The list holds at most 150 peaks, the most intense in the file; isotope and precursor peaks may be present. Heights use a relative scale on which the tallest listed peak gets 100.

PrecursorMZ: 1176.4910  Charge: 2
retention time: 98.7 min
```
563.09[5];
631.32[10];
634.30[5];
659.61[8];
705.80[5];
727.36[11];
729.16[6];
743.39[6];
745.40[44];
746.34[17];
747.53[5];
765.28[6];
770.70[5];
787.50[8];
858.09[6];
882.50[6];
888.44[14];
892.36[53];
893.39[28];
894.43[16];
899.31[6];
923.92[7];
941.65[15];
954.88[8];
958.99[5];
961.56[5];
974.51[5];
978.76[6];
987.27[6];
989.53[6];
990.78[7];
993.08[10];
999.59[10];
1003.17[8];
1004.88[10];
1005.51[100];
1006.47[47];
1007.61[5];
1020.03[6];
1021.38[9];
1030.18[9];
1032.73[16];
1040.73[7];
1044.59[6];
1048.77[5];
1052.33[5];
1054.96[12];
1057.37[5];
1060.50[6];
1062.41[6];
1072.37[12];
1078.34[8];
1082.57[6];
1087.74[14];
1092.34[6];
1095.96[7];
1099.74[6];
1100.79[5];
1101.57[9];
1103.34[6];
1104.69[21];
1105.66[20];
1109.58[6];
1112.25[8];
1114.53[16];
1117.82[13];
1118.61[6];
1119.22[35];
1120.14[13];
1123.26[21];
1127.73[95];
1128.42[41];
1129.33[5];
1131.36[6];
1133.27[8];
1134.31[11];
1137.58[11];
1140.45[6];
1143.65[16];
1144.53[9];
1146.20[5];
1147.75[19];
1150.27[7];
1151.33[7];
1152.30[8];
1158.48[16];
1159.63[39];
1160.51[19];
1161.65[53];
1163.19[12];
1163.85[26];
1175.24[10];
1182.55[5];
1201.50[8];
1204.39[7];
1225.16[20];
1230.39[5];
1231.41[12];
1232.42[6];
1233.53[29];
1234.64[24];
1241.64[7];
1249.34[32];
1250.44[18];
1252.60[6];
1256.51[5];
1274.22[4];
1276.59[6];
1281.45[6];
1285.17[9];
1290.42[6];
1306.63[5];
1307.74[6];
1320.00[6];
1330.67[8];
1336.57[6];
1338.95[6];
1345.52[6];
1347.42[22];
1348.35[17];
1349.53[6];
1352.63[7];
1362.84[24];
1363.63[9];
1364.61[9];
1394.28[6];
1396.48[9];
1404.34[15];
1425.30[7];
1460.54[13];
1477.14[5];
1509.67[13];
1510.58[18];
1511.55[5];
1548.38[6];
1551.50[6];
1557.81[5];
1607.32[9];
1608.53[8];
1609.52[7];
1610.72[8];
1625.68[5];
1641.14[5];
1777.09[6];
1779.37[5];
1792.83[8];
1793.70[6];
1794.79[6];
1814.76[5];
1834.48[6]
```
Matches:
1) DEEADS[Phospho]DNYEVLFNLEELK (confidence 99%)
Mods: phosphorylation on S6
Chemical formula: C98H147N22O43P
Theoretical neutral mass: 2350.9730 Da
Precursor mass error: -2.4 ppm
Explained intensity: 41%
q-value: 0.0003
Protein match: Prolyl endopeptidase-like (Prepl, Q8C167)
Protein positions: 132-150
Species: Mus musculus
Measured neutral mass: 2350.967 Da
What each peak is: y5+ at 631.32, y6-H2O+ or b6+ at 727.36, y6+ at 745.40, y6+ M+1 at 746.34, b8-H3PO4+ at 858.09, y7+ at 892.36, y7+ M+1 at 893.39, y8+ at 1005.51, y8+ M+1 at 1006.47, b9-H3PO4+ at 1021.38, y9+ at 1104.69, b9+ at 1119.22, b9+ M+1 at 1120.14, precursor-H3PO4++ at 1127.73, b10-H3PO4+ at 1150.27, b10-H2O+ at 1230.39, b10-NH3+ at 1231.41, b10-NH3+ M+1 at 1232.42, y10+ at 1233.53, y10+ M+1 at 1234.64, b11-H3PO4+ at 1249.34, b11-H3PO4+ M+1 at 1250.44, b11+ at 1347.42, b11+ M+1 at 1348.35, y11+ at 1396.48, b12+ at 1460.54, b13-H3PO4+ at 1509.67, y12+ at 1510.58, y12+ M+1 at 1511.55, b13+ at 1607.32, y13+ at 1625.68, y14+ at 1792.83, y14+ M+1 at 1793.70

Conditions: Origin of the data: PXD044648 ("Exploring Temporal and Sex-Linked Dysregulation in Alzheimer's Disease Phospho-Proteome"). Organism(s): Mus musculus. The sample: material: hippocampus; time: 9 months of age; extract: TiO2-enriched phosphopeptides. The sample was digested using trypsin. How were the spectra acquired? On LTQ Orbitrap Elite, using CID. Fragment masses are of low resolution, good to about 0.5 m/z.